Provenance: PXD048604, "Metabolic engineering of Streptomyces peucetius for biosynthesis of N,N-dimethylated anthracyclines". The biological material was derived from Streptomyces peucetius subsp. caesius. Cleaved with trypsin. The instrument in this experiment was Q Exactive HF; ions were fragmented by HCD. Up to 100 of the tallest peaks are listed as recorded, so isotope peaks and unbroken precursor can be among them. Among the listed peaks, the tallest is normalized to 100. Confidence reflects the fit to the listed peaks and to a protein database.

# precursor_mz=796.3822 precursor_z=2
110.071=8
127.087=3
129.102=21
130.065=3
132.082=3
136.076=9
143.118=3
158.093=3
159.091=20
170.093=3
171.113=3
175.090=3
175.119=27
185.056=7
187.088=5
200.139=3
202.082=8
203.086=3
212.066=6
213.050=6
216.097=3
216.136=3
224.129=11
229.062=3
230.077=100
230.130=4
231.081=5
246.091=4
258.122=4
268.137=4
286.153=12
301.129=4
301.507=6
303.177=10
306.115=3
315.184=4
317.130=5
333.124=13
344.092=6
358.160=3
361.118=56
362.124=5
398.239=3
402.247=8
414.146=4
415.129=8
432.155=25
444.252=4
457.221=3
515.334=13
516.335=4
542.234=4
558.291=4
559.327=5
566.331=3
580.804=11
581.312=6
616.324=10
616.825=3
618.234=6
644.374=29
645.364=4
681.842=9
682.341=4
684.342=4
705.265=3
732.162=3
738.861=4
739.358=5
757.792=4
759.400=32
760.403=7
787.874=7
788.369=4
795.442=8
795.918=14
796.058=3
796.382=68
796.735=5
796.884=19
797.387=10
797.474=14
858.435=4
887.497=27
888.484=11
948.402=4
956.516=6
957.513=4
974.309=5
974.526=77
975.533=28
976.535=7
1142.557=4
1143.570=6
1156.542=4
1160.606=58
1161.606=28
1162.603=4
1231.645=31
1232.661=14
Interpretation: DNMAWSKDELVQR
Match probability: 0.99
Other candidates: none
PTMs: none; Molecular formula: C67H106N20O23S; Precursor mass error: +2.4 ppm; Explained intensity: 78%; Bond coverage: 12 of 12; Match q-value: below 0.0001; Measured neutral mass: 1590.750 Da; Order not fixed by the main ion series: none
Matched peaks:
158.09,y1-17
159.09,imm W
175.09,internal-MA-28
175.12,y1
202.08,a2
203.09,internal-MA
212.07,b2-18
213.05,b2-17
216.14,internal-SK
230.08,b2
230.13,internal-AW-28
231.08,b2 13C
246.09,internal-NM
258.12,internal-AW
286.15,y2-17
303.18,y2
317.13,internal-NMA
333.12,a3
344.09,b3-17
358.16,internal-DEL
361.12,b3
362.12,b3 13C
402.25,y3
414.15,b4-18
415.13,b4-17
432.16,b4
444.25,y7(2+)
515.33,y4
516.34,y4 13C
580.80,y9(2+)
616.32,y10(2+)
616.83,y10(2+) 13C
618.23,b5
644.37,y5
681.84,y11(2+)
682.34,y11(2+) 13C
705.27,b6
738.86,y12(2+)
739.36,y12(2+) 13C
759.40,y6
760.40,y6 13C
787.87,parent-17(2+)
788.37,parent-17(2+) 13C
796.38,parent(2+)
796.88,parent(2+) 13C
797.39,parent(2+) 13C2
887.50,y7
956.52,y8-18
957.51,y8-18 13C
974.53,y8
975.53,y8 13C
976.54,y8 13C2
1160.61,y9
1161.61,y9 13C
1162.60,y9 13C2
1231.65,y10